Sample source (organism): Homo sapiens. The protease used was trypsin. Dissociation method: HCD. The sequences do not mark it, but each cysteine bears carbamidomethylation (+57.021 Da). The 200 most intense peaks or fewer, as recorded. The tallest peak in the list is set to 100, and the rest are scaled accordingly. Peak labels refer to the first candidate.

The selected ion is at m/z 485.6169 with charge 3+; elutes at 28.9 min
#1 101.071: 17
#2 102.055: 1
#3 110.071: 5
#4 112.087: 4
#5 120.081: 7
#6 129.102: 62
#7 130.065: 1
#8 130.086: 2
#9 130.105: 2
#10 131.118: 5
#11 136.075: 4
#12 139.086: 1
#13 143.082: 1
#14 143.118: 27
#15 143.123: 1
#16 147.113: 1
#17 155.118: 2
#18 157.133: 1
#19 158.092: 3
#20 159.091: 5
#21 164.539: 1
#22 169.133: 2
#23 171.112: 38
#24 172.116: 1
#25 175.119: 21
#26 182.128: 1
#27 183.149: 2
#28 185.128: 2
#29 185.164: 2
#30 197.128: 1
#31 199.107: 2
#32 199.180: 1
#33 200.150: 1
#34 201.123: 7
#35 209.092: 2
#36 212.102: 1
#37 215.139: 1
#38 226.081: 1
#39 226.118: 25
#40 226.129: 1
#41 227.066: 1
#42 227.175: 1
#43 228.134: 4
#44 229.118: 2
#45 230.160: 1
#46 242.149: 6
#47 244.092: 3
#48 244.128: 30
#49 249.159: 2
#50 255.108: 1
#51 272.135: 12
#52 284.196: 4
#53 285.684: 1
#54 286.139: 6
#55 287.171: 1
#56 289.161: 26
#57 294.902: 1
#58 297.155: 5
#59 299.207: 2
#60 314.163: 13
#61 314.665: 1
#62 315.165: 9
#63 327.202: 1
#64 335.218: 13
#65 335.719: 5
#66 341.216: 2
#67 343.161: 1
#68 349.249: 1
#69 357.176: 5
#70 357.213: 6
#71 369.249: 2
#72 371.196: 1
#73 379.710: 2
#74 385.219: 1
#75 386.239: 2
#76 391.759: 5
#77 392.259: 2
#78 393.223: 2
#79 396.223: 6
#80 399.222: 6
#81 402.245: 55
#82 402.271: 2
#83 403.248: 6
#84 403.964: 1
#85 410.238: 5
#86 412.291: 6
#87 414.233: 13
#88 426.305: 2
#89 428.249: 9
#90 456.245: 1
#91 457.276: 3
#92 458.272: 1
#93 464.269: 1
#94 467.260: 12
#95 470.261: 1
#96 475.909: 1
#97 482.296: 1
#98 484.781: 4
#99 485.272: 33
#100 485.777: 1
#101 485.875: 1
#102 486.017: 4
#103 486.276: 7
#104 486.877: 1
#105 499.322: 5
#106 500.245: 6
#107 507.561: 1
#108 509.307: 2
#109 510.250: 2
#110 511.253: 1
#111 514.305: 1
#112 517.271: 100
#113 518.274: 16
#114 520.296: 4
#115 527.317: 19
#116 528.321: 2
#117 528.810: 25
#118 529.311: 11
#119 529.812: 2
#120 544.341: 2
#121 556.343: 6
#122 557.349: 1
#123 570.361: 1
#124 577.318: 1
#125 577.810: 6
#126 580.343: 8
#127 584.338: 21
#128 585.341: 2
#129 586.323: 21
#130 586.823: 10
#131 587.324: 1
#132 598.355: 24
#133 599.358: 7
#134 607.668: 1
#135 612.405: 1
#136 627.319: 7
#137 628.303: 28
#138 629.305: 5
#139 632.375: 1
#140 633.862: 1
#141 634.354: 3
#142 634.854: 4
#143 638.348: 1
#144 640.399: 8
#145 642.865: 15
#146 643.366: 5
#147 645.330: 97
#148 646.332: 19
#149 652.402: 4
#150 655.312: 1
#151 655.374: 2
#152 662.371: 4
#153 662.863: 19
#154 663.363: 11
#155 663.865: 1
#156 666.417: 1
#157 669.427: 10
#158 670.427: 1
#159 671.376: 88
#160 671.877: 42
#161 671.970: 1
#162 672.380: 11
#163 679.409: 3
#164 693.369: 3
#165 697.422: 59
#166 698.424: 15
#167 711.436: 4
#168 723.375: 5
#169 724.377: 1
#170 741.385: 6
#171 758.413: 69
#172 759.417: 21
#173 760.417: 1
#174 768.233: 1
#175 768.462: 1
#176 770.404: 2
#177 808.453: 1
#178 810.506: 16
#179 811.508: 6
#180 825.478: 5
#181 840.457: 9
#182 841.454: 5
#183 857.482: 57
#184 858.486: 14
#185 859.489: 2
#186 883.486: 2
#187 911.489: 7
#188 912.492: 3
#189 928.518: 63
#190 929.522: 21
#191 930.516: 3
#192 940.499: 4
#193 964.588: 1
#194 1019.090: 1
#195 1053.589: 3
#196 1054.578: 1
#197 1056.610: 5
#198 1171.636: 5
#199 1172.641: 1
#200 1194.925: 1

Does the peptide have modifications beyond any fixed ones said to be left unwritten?
No.

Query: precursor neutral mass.
(m/z − 1.00728) × 3 = 1453.829 Da.

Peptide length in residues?
13 amino acid residues.

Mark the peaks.
101.071 = immonium Q, 112.087 = immonium R-NH3, 143.118 = a2, 158.092 = y1-NH3, 171.112 = b2, 172.116 = b2 iso1, 175.119 = y1, 201.123 = internal-LD-CO, 228.134 = internal-IN, 229.118 = internal-LD, 242.149 = internal-LQ, 244.092 = internal-QD, 244.128 = internal-DK, 272.135 = y2-NH3, 284.196 = b3, 286.139 = internal-GLD, 289.161 = y2, 299.207 = internal-KAV, 314.163 = y5-H2O^2, 314.665 = y5-H2O^2 iso1, 315.165 = internal-DKA, 341.216 = internal-VLQ, 343.161 = internal-DIN, 357.176 = internal-LQD, 357.213 = internal-LDK, 371.196 = y6-NH3^2, 379.710 = y6^2, 385.219 = y3-NH3, 399.222 = b4, 402.245 = y3, 403.248 = y3 iso1, 412.291 = internal-KAVL, 414.233 = internal-GLDK, 428.249 = internal-LDKA, 456.245 = y8-NH3^2, 470.261 = internal-LQDI, 499.322 = a5, 500.245 = y4-NH3, 509.307 = b5-H2O, 517.271 = y4, 518.274 = y4 iso1, 520.296 = y9-NH3^2, 527.317 = b5, 528.321 = b5 iso1, 528.810 = y9^2, 529.311 = y9^2 iso1, 529.812 = y9^2 iso2, 570.361 = a6, 577.318 = y10-H2O^2, 577.810 = y10-NH3^2, 580.343 = b6-H2O, 586.323 = y10^2, 586.823 = y10^2 iso1, 587.324 = y10^2 iso2, 598.355 = b6, 599.358 = b6 iso1, 627.319 = y5-H2O, 628.303 = y5-NH3, 629.305 = y5-NH3 iso1, 633.862 = y11-H2O^2, 634.354 = y11-NH3^2, 634.854 = y11-NH3^2 iso1, 642.865 = y11^2, 643.366 = y11^2 iso1, 645.330 = y5, 646.332 = y5 iso1, 662.371 = y12-H2O^2, 662.863 = y12-NH3^2, 663.363 = y12-NH3^2 iso1, 663.865 = y12-NH3^2 iso2, 669.427 = a7, 670.427 = a7 iso1, 671.376 = y12^2, 671.877 = y12^2 iso1, 672.380 = y12^2 iso2, 679.409 = b7-H2O, 697.422 = b7, 698.424 = b7 iso1, 741.385 = y6-NH3, 758.413 = y6, 759.417 = y6 iso1, 760.417 = y6 iso2, 810.506 = b8, 811.508 = b8 iso1, 840.457 = y7-NH3, 841.454 = y7-NH3 iso1, 857.482 = y7, 858.486 = y7 iso1, 859.489 = y7 iso2, 911.489 = y8-NH3, 912.492 = y8-NH3 iso1, 928.518 = y8, 929.522 = y8 iso1, 1053.589 = b10, 1056.610 = y9, 1171.636 = y10, 1172.641 = y10 iso1

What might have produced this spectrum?
* LGLDKAVLQDINR | 0.99

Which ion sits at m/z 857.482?
m/z 857.482 is due to y7, that is, the last 7 residues (VLQDINR), charge 1+.

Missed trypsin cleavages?
1; cleavage was missed after K5.

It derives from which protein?
Chromodomain-helicase-DNA-binding protein 6 (CHD6, Q8TD26), residues 925 to 937.

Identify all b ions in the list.
b2, b3, b4, b5, b6, b7, b8 and b10.